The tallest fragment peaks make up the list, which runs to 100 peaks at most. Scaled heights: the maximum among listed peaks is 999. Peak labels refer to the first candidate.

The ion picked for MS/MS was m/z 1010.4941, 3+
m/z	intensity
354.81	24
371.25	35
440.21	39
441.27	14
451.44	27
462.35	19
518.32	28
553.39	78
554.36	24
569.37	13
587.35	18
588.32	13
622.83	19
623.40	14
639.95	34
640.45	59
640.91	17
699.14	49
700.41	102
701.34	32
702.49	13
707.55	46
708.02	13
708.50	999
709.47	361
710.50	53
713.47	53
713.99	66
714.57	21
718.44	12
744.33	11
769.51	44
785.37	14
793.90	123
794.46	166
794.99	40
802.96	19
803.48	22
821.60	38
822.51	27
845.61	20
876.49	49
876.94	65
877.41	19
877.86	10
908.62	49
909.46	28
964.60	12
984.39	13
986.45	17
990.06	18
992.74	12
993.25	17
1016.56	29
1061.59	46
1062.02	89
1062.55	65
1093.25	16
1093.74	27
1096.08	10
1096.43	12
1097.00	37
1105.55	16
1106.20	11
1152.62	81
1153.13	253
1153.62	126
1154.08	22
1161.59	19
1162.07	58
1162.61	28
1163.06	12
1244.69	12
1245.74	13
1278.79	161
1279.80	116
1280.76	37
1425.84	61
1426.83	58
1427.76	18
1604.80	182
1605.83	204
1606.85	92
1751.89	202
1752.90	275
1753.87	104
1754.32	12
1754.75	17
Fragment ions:
mz,ion
451.44,y1
708.50,y3
354.81,y3++
821.60,y4
908.62,y5
1278.79,y8
639.95,y8++
1425.84,y9
713.47,y9++
769.51,b4
1604.80,b11
1751.89,b12
876.49,b12++
1061.59,b15++
1093.74,y15-H2O++
793.90,b11-H2O++
1152.62,b17-H2O++
709.47,y3 isotope
909.46,y5 isotope
1279.80,y8 isotope
1426.83,y9 isotope
1605.83,b11 isotope
Plausible peptides:
* (tmtpro)-TYTVGC(cam)EEC(cam)TVFPC(cam)LSIPC(cam)K(tmtpro): 99%
Modified residues: a TMTpro tag on the N-terminus, carbamidomethylation on C6, carbamidomethylation on C9, carbamidomethylation on C14, carbamidomethylation on C19 and a TMTpro tag on K20
Error: -1.9 ppm
Intensity explained: 52%
Backbone bonds with an ion: 7 of 19
Species: Homo sapiens
Order not shown by the fragments: T1-V4, G5-V11, P13-L15, P18-C19

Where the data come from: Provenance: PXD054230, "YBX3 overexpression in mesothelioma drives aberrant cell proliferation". The analysed material came from Homo sapiens. Sample details: material: cultured cells; extract: OOPS interface (RNA-bound proteins); mixed conditions: mesothelioma patient-derived cell lines 7T, 8T, 13T and healthy primary control cells. The digestion used trypsin. The mass spectrometer used was Orbitrap Fusion Lumos, with CID as the fragmentation method. Low-resolution MS/MS; allow 0.5 m/z on fragment masses.